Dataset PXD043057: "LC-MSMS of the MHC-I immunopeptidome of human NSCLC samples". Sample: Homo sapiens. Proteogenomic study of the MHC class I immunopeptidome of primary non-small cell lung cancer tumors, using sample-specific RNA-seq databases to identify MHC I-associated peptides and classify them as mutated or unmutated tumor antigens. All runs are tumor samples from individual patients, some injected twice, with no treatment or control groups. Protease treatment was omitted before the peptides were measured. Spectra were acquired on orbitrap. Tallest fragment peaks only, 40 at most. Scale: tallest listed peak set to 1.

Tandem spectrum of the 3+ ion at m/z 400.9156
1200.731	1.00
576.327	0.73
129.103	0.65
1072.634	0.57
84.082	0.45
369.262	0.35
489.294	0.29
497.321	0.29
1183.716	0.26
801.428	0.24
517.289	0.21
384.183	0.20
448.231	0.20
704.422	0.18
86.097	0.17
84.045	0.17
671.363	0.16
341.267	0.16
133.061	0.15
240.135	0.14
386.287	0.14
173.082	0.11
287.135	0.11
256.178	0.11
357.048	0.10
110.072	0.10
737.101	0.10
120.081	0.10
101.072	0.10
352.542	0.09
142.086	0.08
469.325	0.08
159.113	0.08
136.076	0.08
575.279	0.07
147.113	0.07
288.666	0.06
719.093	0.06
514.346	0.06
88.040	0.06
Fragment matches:
84.045 imm. Q-NH3
84.082 imm. K-NH3
86.097 imm. L/I
101.072 imm. Q
129.103 y1-H2O
147.113 y1
256.178 b2
288.666 y4++
341.267 a3
369.262 b3
469.325 a4
489.294 y3
497.321 b4
576.327 y4
704.422 y5
1200.731 parent
Candidate: RVIQKSWRK (near certain)
Modified residues: none | Precursor error: -0.1 ppm | Matched intensity: 58% | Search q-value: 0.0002 | From protein: Unconventional myosin-Ie (MYO1E, Q12965) | Position in protein: 700-708 | Species: Homo sapiens | Residues the ladder does not order: R1-V2, W7-R8